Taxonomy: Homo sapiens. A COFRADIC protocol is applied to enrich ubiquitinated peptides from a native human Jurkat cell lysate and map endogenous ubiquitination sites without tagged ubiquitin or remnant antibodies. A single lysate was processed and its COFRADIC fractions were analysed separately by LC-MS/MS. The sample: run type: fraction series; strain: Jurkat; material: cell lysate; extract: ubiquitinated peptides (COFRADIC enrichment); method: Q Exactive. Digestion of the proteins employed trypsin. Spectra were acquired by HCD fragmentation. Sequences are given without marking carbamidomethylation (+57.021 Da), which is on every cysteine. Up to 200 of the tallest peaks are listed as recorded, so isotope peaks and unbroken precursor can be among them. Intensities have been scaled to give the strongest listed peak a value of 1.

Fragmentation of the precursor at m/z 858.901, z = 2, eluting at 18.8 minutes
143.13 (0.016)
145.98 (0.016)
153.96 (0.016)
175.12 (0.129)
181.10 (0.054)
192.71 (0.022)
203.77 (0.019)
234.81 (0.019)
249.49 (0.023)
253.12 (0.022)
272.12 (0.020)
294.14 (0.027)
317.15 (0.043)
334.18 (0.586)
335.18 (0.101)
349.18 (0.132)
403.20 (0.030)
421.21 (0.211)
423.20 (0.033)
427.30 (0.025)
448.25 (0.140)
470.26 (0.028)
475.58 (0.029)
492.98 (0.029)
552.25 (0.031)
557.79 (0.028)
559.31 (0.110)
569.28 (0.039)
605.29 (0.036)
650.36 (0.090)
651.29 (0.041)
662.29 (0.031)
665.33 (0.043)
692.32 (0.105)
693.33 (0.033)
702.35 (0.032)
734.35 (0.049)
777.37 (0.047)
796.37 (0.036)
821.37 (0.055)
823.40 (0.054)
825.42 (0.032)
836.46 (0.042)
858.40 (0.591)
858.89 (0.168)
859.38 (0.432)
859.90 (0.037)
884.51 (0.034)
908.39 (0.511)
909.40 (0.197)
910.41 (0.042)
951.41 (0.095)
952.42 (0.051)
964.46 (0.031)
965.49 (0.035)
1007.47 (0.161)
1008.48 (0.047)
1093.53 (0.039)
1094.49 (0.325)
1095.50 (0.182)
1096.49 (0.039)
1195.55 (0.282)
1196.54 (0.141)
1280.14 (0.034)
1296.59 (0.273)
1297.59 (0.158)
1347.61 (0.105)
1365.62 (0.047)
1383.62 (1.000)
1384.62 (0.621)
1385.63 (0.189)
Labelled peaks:
175.12 y1
349.18 y3
448.25 y4
692.32 y6
821.37 y7
908.39 y8
1007.47 y9
1094.49 y10
1195.55 y11
1296.59 y12
1383.62 y13
334.18 b2
421.21 b3
1365.62 y13-H2O
317.15 b2-NH3
403.20 b3-H2O
605.29 b5-H2O
335.18 b2 iso1
909.40 y8 iso1
910.41 y8 iso2
1095.50 y10 iso1
1297.59 y12 iso1
1384.62 y13 iso1
1385.63 y13 iso2
Top hit: [Acetyl]-YKSTTSVSEEDVSSR
ID confidence: 95%
Mods: acetylation on the N-terminus | Formula: C70H113N19O31 | Intensity explained: 65% | Cleavages seen: 11 of 14 | Protein: PRKC apoptosis WT1 regulator protein (PAWR, Q96IZ0) | Organism: Homo sapiens | Order not fixed by the main ion series: Y1-K2, E10-D11